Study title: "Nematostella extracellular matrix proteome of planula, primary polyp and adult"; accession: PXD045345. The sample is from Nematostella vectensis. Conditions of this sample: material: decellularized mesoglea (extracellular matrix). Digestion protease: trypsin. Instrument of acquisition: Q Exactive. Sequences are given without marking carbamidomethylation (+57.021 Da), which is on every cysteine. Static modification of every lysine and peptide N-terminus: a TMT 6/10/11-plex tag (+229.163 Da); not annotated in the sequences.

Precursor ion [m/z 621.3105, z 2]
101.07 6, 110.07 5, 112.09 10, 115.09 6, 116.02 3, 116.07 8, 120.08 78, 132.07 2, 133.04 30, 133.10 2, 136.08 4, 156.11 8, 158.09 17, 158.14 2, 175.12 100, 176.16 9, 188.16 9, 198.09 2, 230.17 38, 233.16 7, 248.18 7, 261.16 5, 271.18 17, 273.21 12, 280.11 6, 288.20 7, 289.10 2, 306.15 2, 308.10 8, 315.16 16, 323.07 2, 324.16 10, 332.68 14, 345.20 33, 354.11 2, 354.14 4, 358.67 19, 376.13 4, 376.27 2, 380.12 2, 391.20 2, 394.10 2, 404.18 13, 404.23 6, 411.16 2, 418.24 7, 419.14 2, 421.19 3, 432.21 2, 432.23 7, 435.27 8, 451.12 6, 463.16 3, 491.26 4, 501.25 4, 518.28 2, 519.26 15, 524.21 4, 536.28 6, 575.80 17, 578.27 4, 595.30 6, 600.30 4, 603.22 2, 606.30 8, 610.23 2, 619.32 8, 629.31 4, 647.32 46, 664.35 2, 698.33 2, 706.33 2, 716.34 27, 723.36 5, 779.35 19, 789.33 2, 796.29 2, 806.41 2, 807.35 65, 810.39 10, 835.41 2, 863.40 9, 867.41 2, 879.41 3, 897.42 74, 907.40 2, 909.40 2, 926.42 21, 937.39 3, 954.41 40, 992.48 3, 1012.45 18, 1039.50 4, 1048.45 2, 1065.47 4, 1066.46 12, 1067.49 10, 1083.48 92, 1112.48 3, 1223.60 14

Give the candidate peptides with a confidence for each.
DSSQCFIR [almost certain]

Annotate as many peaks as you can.
imm. Q 101.07 | imm. R-NH3 112.09 | imm. F 120.08 | imm. C(cam) 133.04 | y1-NH3 158.09 | y1 175.12 | intact tag 230.17 | internal FI-CO 233.16 | internal FI 261.16 | y2-NH3 271.18 | internal CF-CO 280.11 | y2 288.20 | internal QC 289.10 | internal CF 308.10 | b1 345.20 | internal SQC 376.13 | a2 404.23 | y3-NH3 418.24 | internal CFI 421.19 | b2 432.23 | y3 435.27 | internal SSQC 463.16 | a3 491.26 | b3-H2O 501.25 | b3 519.26 | y4-NH3 578.27 | y4 595.30 | a4 619.32 | b4-H2O 629.31 | b4 647.32 | y5-NH3 706.33 | y5 723.36 | a5 779.35 | b5-H2O 789.33 | b5 807.35 | y6 810.39 | y7-H2O 879.41 | y7 897.42 | a6 926.42 | b6-NH3 937.39 | b6 954.41 | a7 1039.50 | b7 1067.49

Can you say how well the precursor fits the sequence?
Expected m/z 621.3109; deviation -0.7 ppm.